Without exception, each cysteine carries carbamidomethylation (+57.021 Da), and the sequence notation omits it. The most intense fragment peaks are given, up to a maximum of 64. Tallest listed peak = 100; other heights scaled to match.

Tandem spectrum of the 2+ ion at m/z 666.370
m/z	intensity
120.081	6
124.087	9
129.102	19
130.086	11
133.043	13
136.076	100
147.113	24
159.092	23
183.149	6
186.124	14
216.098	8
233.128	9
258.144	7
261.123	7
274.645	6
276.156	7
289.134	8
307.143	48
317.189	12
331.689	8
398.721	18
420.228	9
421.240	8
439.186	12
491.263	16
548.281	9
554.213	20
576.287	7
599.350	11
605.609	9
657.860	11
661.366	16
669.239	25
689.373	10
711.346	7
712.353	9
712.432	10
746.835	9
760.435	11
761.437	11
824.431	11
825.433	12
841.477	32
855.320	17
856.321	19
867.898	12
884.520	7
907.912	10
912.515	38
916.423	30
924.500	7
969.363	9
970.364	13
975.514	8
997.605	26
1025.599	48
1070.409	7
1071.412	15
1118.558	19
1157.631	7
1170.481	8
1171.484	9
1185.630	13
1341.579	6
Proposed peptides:
- RTLEVLEALCK (99%)
Modifications: only the fixed ones
Elemental formula: C57H102N16O18S
Theoretical neutral mass: 1330.7279 Da
Matched intensity: 37%
Cleavages seen: 6 of 10
Protein match: BLOC-1-related complex subunit 6 (Borcs6, Q9D6W8)
Neutral mass: 1330.725 Da
Residues whose order the peaks leave open: R1-V5
Matched peaks: y1 +K at 147.113, y2 +C at 307.143, y3 +L at 420.228, y4 +A at 491.263, b5 at 599.350, b6 +L at 712.432, b7 +E at 841.477, b7^2+ at 421.240, b8 +A at 912.515, b9 +L at 1025.599, b10 +C at 1185.630, y1-H2O at 129.102, y1-NH3 at 130.086, y2-H2O at 289.134, y10-H2O at 1157.631, a8 at 884.520, a9 at 997.605, prec-NH3^2+ at 657.860, immonium C(cam) at 133.043

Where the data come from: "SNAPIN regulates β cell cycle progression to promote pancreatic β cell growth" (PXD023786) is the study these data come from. Organism: Mus musculus. Experimental condition: strain: Min6; material: pancreatic beta cell line cells; treatment: anti-Flag pull-down; extract: Flag immunoprecipitation eluate. Proteins were cut into peptides with trypsin. Recorded with HCD fragmentation (instrument: Orbitrap Fusion Lumos).